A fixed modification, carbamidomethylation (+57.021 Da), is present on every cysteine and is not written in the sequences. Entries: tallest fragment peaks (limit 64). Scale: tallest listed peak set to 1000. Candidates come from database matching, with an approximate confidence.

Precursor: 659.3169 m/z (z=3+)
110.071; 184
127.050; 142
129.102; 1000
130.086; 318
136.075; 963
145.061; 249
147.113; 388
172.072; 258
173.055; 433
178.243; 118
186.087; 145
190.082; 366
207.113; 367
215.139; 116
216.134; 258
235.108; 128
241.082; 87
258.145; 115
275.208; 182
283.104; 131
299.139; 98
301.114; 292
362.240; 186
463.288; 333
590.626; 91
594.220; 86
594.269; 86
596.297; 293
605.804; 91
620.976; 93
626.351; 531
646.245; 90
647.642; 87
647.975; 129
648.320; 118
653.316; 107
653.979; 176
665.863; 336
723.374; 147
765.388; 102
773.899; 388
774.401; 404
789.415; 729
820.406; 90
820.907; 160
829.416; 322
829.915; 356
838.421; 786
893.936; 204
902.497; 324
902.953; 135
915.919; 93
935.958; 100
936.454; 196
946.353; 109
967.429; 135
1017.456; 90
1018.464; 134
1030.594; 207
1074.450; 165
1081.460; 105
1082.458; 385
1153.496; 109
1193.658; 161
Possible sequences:
#1 DGQETDHYKIYYTSKK, 99%
PTMs: none | Share of listed intensity explained: 69% | Bonds covered: 15 of 15 | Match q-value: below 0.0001 | Neutral mass: 1974.929 Da | Order not shown by the fragments: none
Assignments: 110.071 = imm(H) | 129.102 = y(1)-H2O+ | 130.086 = y(1)-NH3+ | 136.075 = imm(Y) | 145.061 = a(2)+ | 147.113 = y(1)+ | 173.055 = b(2)+ | 186.087 = internal GQ | 216.134 = internal SK | 275.208 = y(2)+ | 283.104 = b(3)-H2O+ | 301.114 = b(3)+ | 362.240 = y(3)+ | 463.288 = y(4)+ | 594.269 = b(10)++ | 620.976 = y(15)+++ | 626.351 = y(5)+ | 653.316 = precursor-H2O+++ | 665.863 = y(10)++ | 723.374 = y(11)++ | 765.388 = y(12)-NH3++ | 773.899 = y(12)++ | 774.401 = y(12)++ iso1 | 789.415 = y(6)+ | 829.416 = y(13)-H2O++ | 829.915 = y(13)-H2O++ iso1 | 838.421 = y(13)++ | 893.936 = y(14)-NH3++ | 902.497 = y(7)+ | 946.353 = b(8)+ | 1030.594 = y(8)+ | 1074.450 = b(9)+ | 1193.658 = y(9)+

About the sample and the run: This sample is of Prevotella intermedia ATCC 25611 = DSM 20706 origin. Recorded for this sample: strain: ATCC 25611; medium: brain-heart infusion and tryptic soy broth with hemin, vitamin K and cysteine; time: 24 h growth. The enzyme used for digestion was trypsin. MS used: Orbitrap Fusion Lumos.